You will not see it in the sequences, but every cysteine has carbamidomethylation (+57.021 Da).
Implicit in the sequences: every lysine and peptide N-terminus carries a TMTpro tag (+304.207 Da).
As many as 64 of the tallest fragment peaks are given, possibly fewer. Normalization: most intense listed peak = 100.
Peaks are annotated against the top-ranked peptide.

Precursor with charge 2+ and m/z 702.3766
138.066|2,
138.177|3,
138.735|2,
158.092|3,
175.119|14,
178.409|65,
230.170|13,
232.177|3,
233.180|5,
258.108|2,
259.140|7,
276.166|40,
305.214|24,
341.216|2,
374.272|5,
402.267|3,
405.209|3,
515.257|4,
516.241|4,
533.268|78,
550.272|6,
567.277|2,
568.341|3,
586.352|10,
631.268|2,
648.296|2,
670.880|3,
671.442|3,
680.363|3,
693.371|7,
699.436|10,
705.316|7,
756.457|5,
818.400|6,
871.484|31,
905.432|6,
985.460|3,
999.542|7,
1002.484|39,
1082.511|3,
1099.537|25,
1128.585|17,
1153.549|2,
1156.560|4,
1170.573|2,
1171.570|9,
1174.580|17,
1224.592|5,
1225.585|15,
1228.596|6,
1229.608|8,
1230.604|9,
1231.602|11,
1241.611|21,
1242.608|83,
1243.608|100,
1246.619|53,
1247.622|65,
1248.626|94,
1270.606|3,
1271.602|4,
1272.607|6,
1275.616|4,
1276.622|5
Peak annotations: 175.119 -> y1+ | 276.166 -> y2+ | 405.209 -> y3+ | 533.268 -> y4+ | 648.296 -> y5+ | 705.316 -> y6+ | 818.400 -> y7+ | 905.432 -> y8+ | 1002.484 -> y9+ | 402.267 -> b1+ | 586.352 -> b3+ | 699.436 -> b4+ | 756.457 -> b5+ | 871.484 -> b6+ | 999.542 -> b7+ | 1128.585 -> b8+ | 158.092 -> y1-NH3+ | 259.140 -> y2-NH3+ | 515.257 -> y4-H2O+ | 516.241 -> y4-NH3+ | 631.268 -> y5-NH3+ | 985.460 -> y9-NH3+ | 568.341 -> b3-H2O+ | 374.272 -> a1+ | 671.442 -> a4+ | 693.371 -> prec-H2O++ | 305.214 -> tag ion
Proposed sequence: PPSLGDQETR
Posterior probability: 99%
PTMs: only the fixed ones
Share of listed intensity explained: 34%
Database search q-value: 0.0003
Source protein: Sperm-associated antigen 7 (SPAG7, O75391)
Neutral mass: 1402.739 Da
Residues the ladder does not order: none

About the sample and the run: Derived from Homo sapiens. Sample details: strain: HCT116; material: cell lysate; extract: soluble fraction after 48-58 °C heat gradient; multiplexed treatments: water control, O-acetyl-ADP-ribose, ADP-ribose, nicotinamide, NAD, AMP (1 mM each). Proteolysis was carried out with trypsin. The spectra come from Orbitrap Fusion Lumos, and fragmentation was by HCD.